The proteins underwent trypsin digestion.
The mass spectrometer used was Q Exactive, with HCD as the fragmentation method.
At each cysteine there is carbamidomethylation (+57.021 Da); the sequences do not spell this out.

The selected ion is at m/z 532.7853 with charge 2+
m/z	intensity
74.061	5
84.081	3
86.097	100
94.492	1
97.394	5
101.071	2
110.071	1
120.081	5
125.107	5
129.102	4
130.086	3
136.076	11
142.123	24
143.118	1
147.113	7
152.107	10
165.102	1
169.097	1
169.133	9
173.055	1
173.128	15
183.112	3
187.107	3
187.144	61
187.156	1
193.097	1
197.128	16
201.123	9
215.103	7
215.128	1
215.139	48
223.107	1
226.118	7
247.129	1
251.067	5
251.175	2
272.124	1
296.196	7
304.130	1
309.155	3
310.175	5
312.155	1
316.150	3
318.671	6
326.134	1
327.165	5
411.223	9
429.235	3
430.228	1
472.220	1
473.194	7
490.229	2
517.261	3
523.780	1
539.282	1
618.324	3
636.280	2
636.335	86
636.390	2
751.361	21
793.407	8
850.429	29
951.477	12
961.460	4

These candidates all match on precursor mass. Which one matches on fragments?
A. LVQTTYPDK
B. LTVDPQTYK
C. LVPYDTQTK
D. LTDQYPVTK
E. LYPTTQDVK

Pick B, LTVDPQTYK.

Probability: 0.99
Peaks accounted for:
74.061 → imm T
84.081 → imm K-NH3
86.097 → imm L/I
101.071 → imm Q
129.102 → y1-H2O
130.086 → y1-NH3
136.076 → imm Y
147.113 → y1
173.128 → TV-CO internal
183.112 → TV-H2O internal
187.107 → VD-CO internal
187.144 → a2
197.128 → b2-H2O
201.123 → TV internal
215.103 → VD internal
215.139 → b2
226.118 → PQ internal
296.196 → b3-H2O
309.155 → PQT-H2O internal
310.175 → y2
312.155 → VDP internal
316.150 → TVD internal
318.671 → y5²⁺
327.165 → PQT internal
411.223 → y3
429.235 → b4
490.229 → PQTY internal
523.780 → parent-H2O²⁺
539.282 → y4
618.324 → y5-H2O
636.335 → y5
751.361 → y6
850.429 → y7
951.477 → y8